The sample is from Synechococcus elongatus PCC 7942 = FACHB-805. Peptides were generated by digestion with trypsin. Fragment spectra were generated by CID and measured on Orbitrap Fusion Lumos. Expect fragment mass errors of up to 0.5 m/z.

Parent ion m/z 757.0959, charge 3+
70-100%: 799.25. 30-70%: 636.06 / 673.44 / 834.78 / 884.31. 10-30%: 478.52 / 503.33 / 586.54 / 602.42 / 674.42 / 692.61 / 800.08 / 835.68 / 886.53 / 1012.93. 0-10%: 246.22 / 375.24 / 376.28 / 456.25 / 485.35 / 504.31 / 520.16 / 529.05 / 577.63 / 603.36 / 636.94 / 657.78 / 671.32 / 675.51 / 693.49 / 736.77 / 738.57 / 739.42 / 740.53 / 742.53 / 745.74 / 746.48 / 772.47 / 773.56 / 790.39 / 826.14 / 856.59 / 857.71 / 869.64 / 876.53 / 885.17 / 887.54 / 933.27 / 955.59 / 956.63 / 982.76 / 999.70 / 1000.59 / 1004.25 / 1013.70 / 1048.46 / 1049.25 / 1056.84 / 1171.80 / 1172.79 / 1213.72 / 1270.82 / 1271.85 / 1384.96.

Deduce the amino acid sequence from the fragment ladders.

The precursor m/z of 757.0959 at charge 3+ translates to a neutral mass of 2268.266 Da.

Series: y; read from: C-terminus; start: water plus a proton (19.018):
y2 246.22: +227.20 = a mass that would fit A + R, or L/I + N, or Q + V
y3 375.24: +129.02 = E
y4 503.33: +128.09 = Q
y5 602.42: +99.09 = V
y6 673.44: +71.02 = A
y7 772.47: +99.03 = V
y8 886.53: +114.06 = N
y9 999.70: +113.17 = L/I
y11 1213.72: +214.02 = a mass that would fit D + V, or L/I + T
Delta (MH+ - last y): 1055.55 = a gap (residues unknown)

b ions in order from the N-terminus, measured from a proton (1.007):
b? 742.53: +741.52 = a gap (residues unknown)
b? 856.59: +114.06 = N
b? 955.59: +99.00 = V
b? 1171.80: +216.21 = a mass that would fit D + T, or E + S
b? 1270.82: +99.02 = V

Across the two ladders, b 955.59 to the complement of y 1213.72: 100.97 = T
Across the two ladders, b 1171.80 to the complement of y 1213.72: 115.24 = D

Sequence with mass gaps: <gap 741.52>NVTDVLNVAVQE<gap 227.20>. Mass does not tell L from I, so L stands for either.

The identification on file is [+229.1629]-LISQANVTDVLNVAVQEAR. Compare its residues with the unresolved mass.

Gap 741.52 -> [+229.1629]-LISQA (741.459)
Gap 227.20 -> AR (227.138)
Whole peptide: calculated 2268.264 Da, measured 2268.266.

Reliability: 99%
Interpreted peaks: 799.25 [b13++]; 834.78 [b14++]; 673.44 [y6]; 636.06 [b10++]; 884.31 [b15++]; 602.42 [y5]; 503.33 [y4]; 692.61 [b11++]; 886.53 [y8]; 478.52 [b7++]; 586.54 [b9++]; 1012.93 [b17++]; 674.42 [y6 M+1]; 772.47 [y7]; 999.70 [y9]; 887.54 [y8 M+1]; 375.24 [y3]; 955.59 [b7]; 504.31 [y4 M+1]; 1000.59 [y9 M+1]; 856.59 [b6]; 603.36 [y5 M+1]; 742.53 [b5]; 1171.80 [b9]; 740.53 [b12-H2O++]; 773.56 [y7 M+1]; 956.63 [b7 M+1]; 485.35 [y4-H2O]; 857.71 [b6 M+1]; 1270.82 [b10]; 246.22 [y2]; 1172.79 [b9 M+1]; 376.28 [y3 M+1]; 1213.72 [y11]